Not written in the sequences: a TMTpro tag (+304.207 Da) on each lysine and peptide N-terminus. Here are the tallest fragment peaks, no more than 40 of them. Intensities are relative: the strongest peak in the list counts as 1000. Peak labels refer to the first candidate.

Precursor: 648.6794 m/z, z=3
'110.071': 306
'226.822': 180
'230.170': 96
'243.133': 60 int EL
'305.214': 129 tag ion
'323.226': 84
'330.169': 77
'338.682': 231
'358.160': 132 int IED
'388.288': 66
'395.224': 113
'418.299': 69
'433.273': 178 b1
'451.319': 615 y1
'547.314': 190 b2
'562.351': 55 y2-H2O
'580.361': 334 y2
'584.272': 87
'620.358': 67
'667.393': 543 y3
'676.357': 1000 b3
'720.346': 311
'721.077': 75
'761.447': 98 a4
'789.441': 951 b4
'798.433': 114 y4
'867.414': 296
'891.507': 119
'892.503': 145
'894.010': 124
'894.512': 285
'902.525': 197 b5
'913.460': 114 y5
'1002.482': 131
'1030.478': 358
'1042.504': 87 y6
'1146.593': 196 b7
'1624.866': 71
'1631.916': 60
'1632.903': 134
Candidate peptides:
1) QNELIEDMSEK (high, 99%)
Modifications: only the fixed ones; Formula: C70[13C]14H140N16[15N]4O29S; Precursor error: -0.2 ppm; Source protein: Adventurous gliding motility protein R (B9G79_11415, A0A1Z3N9N5); Protein positions: 185-195; Protein's organism: Bdellovibrio bacteriovorus; Precursor neutral mass: 1943.016 Da

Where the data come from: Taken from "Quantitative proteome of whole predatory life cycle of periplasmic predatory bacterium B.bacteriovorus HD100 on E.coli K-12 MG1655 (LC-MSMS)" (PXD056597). This sample is of Bdellovibrio bacteriovorus HD100 origin. Conditions of this sample: strain: HD100 and K-12 MG1655; material: cell pellet; genotype: wild type; medium: Ca/HEPES buffer. Digestion enzyme: trypsin. Spectra were acquired on Orbitrap Fusion Lumos.